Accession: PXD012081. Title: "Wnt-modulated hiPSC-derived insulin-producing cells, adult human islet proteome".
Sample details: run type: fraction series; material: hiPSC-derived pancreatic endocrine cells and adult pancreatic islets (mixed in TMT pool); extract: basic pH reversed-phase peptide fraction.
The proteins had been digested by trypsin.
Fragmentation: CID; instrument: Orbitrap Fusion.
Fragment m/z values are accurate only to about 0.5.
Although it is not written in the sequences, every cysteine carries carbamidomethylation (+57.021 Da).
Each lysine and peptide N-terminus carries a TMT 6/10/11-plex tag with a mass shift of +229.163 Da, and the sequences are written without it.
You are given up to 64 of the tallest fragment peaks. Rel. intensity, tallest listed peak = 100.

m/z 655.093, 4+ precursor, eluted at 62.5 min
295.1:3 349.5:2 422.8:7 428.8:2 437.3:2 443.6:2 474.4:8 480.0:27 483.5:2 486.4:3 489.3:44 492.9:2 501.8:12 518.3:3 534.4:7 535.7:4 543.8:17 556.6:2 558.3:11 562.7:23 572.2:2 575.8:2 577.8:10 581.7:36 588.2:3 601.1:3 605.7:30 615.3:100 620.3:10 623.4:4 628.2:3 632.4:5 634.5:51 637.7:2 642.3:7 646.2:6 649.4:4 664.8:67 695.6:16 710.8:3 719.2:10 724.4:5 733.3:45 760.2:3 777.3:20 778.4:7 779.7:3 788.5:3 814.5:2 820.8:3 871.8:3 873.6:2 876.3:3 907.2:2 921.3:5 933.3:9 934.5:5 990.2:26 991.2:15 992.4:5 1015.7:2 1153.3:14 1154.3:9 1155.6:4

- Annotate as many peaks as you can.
  y6 777.3 | y7 876.3 | y8 933.3 | y9 990.2 | y10 1153.3 | y12++ 695.6 | b3 588.2 | b8++ 558.3 | b9++ 615.3 | b10++ 664.8 | b11++ 733.3 | y6 isotope 778.4 | y9 isotope 991.2 | y10 isotope 1154.3

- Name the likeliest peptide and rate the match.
  SRDALTQINVHYGGVQNLCSR, probability 99%

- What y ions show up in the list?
  y6, y7, y8, y9, y10 and y12.

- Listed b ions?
  b3, b8, b9, b10 and b11.

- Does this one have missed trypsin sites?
  1; cleavage was missed after R2.

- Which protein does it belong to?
  Plasma membrane calcium-transporting ATPase 4 (ATP2B4, P23634), residues 37 to 57.